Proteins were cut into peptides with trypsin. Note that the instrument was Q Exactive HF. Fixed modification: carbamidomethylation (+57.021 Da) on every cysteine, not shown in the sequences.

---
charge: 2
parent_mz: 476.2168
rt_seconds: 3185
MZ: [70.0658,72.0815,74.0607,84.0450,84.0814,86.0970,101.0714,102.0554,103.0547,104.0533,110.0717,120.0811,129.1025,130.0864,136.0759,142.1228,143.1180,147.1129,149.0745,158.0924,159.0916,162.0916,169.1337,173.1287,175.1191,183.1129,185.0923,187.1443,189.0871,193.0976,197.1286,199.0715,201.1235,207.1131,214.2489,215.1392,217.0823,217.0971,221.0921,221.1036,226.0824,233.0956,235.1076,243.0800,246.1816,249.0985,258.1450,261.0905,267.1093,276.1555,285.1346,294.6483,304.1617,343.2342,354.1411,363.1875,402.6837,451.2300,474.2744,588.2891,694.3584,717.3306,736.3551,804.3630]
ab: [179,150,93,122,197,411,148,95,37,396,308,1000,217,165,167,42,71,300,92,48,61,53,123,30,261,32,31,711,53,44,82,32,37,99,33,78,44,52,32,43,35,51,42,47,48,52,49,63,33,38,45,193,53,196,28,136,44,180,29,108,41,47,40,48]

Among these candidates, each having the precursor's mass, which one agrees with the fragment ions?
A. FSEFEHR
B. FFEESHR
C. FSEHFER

C (FSEHFER).

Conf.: 90%
Fragment assignments: 175.12 -> y1+ +R; 304.16 -> y2+ +E; 451.23 -> y3+ +F; 588.29 -> y4+ +H; 294.65 -> y4++; 717.33 -> y5+ +E; 804.36 -> y6+ +S; 402.68 -> y6++; 235.11 -> b2+ +FS; 158.09 -> y1-NH3+; 217.10 -> b2-H2O+; 207.11 -> a2+; 354.14 -> internal SEH; 84.05 -> imm E-H2O; 102.06 -> imm E; 110.07 -> imm H; 120.08 -> imm F